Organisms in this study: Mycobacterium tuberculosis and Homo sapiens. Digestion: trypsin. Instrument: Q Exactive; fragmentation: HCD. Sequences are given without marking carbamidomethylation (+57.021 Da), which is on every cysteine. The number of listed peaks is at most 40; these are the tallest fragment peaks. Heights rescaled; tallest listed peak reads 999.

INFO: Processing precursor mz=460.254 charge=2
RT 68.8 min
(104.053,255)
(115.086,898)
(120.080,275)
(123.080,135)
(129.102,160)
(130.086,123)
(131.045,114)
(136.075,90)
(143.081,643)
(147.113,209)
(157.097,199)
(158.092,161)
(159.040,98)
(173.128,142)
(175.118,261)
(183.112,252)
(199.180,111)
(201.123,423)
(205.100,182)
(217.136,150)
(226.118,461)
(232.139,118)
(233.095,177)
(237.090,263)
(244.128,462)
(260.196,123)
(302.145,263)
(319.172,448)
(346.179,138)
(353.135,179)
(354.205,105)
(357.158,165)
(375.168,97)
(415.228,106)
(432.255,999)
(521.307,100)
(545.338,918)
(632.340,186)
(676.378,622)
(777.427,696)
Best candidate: [+43.0058]-VTMLISGR
How sure: very likely
Chemical formula: C38H70N12O12S | Theoretical neutral mass: 918.4957 Da | Explained intensity: 77% | Backbone bonds with an ion: 7 of 7 | From protein: Lipocalin-1 (LCN1, P31025) | Protein positions: 71-78 | Species: Homo sapiens | Precursor neutral mass: 918.493 Da | Order taken from the database: none
Fragment ions:
104.053 imm M
115.086 a1
143.081 b1
158.092 y1-NH3
173.128 internal IS-CO
175.118 y1
183.112 internal IS-H2O
201.123 internal IS
205.100 internal TM-CO
226.118 b2-H2O
232.139 y2
233.095 internal TM
244.128 b2
302.145 y3-NH3
319.172 y3
346.179 internal TML
357.158 b3-H2O
375.168 b3
415.228 y4-NH3
432.255 y4
545.338 y5
676.378 y6
777.427 y7